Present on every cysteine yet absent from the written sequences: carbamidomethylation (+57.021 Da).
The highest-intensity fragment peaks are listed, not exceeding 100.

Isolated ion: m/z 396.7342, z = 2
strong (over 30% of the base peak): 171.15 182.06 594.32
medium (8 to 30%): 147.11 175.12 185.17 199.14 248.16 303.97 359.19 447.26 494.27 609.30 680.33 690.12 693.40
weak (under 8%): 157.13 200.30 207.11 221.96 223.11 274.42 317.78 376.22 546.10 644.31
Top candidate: VVFAQTK (prob. 0.99)
Modifications: none
Share of listed intensity explained: 60%
Bond coverage: 5 of 6
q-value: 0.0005
Observed mass: 791.454 Da
Residues whose order the peaks leave open: none
Identified fragments: 147.11 = y1; 171.15 = a2; 199.14 = b2; 248.16 = y2; 359.19 = y3-17; 376.22 = y3; 447.26 = y4; 594.32 = y5

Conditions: The material is from Danio rerio. Sample conditions: material: photoreceptor outer segments (retina); genotype: wild type sibling; time: adult, 5 months; extract: sucrose gradient enriched outer segments. The protease used was trypsin. Data were collected with HCD fragmentation on Q Exactive HF.